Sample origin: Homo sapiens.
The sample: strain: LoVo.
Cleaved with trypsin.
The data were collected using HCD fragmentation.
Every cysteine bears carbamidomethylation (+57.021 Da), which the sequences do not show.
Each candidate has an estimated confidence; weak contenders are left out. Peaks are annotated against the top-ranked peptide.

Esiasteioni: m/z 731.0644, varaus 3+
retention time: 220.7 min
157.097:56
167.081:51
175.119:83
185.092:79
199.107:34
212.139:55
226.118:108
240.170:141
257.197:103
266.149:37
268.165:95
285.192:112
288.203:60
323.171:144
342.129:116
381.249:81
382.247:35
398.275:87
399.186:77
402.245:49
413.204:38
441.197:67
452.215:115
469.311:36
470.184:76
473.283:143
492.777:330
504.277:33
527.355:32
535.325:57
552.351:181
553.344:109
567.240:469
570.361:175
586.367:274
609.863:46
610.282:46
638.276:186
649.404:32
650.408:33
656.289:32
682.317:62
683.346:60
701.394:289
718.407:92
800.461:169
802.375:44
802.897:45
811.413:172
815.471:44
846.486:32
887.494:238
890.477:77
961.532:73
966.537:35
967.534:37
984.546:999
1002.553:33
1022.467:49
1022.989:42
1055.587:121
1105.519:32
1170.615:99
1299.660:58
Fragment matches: y1 +R = 175.119 | y2 +I = 288.203 | y3 +N = 402.245 | y4 +A = 473.283 | y5 +I = 586.367 | y6 +D = 701.394 | y7 +V = 800.461 | y8 +S = 887.494 | y9 +P = 984.546 | y9(2+) = 492.777 | y10 +A = 1055.587 | y11 +D = 1170.615 | y12 +E = 1299.660 | y15(2+) +PPQ = 811.413 | b2 +[Carbamyl]-KI = 285.192 | b3 +L = 398.275 | b4 +A = 469.311 | b5 +T = 570.361 | y9-H2O = 966.537 | y15-NH3(2+) = 802.897 | b2-NH3 = 268.165 | b3-NH3 = 381.249 | b5-H2O = 552.351 | b6-H2O = 649.404 | a2 = 257.197 | int PS-CO = 157.097 | int PS-H2O = 167.081 | int PS = 185.092 | int TP = 199.107 | int PQ = 226.118 | int PPQ = 323.171 | int PSVD = 399.186 | int PPQE = 452.215 | int PPQED = 567.240 | int PPQEDA = 638.276 | y9-H2O 13C = 967.534
Hits:
1) [Carbamyl]-KILATPPQEDAPSVDIANIR (99%)
Theoretical neutral mass: 2190.1644 Da | Precursor mass error: +3.2 ppm | Species: Homo sapiens | Precursor neutral mass: 2190.171 Da | Residues the ladder does not order: K1-I2, P6-Q8